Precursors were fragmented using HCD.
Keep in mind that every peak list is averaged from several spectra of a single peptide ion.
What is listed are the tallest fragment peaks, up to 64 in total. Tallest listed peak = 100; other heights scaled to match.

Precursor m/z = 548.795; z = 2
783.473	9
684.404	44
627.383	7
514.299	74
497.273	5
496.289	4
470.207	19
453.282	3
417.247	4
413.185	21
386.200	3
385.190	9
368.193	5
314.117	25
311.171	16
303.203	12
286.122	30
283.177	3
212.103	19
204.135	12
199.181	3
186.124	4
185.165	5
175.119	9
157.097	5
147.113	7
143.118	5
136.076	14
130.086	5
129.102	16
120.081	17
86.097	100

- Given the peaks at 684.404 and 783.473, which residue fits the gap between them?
  With a residue mass of 99.068, valine (V) matches the gap of 99.069.

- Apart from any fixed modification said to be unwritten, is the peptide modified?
  Yes. The peptide carries the following: cyclised carbamidomethylation on C1.

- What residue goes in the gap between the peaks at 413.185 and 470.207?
  Observed 57.022, residue mass 57.021, matched to glycine (G).

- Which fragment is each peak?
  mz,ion
86.097,imm(L/I)
129.102,y1-18
130.086,y1-17
147.113,y1
157.097,internal-VG
186.124,y2-18
204.135,y2
212.103,internal-PN
286.122,a3
303.203,y3
311.171,internal-PNV
314.117,b3
368.193,internal-PNVG
385.190,a4
386.200,a4 isotope
413.185,b4
417.247,y4
470.207,b5
497.273,y5-17
514.299,y5
627.383,y6
684.404,y7
783.473,y8

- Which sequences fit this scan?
  C[Pyro-carbamidomethyl]GIVGLPNVGK
Assignment confidence: very strong

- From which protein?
  Ribosome-binding ATPase YchF (ychF, P0ABU2), residues 5 to 15.

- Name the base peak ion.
  What appears at m/z 86.097 is imm(L/I), namely the immonium ion of leucine or isoleucine.